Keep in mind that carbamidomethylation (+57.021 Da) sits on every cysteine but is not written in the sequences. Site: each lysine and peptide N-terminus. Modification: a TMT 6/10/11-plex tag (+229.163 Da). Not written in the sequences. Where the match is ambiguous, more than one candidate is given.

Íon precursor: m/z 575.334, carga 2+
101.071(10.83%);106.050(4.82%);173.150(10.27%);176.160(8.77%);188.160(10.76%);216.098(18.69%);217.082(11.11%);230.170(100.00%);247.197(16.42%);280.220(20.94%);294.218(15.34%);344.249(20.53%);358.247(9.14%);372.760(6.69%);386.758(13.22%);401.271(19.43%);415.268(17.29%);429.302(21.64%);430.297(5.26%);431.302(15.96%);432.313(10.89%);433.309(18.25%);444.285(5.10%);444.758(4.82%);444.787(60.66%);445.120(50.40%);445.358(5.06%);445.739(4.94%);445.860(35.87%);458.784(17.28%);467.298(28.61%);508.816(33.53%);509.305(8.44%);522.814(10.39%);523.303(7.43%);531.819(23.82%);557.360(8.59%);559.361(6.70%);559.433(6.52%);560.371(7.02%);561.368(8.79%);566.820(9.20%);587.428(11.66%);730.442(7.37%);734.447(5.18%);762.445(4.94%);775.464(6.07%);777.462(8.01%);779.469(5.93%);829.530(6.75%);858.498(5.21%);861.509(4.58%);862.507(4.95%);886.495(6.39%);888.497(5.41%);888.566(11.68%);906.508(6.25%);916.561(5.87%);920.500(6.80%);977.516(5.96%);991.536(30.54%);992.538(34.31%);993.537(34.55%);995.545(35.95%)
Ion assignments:
ion	m/z
y1	106.050
b1	587.428
b4	829.530
b4^2+	415.268
b5	916.561
b5^2+	458.784
b6^2+	522.814
y2-H2O	216.098
y2-NH3	217.082
a1	559.433
a5	888.566
prec-NH3^2+	566.820
imm Q	101.071
tag ion	230.170
Possible identities:
- KQGGSQS - toss-up, 45%
Neutral mass: 1148.653 Da

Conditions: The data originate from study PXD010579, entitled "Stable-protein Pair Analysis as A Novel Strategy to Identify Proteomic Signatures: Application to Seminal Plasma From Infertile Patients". Material from Homo sapiens was analysed. The sample: material: seminal plasma. Proteins were digested with trypsin. Recorded with HCD fragmentation (instrument: LTQ Orbitrap Velos).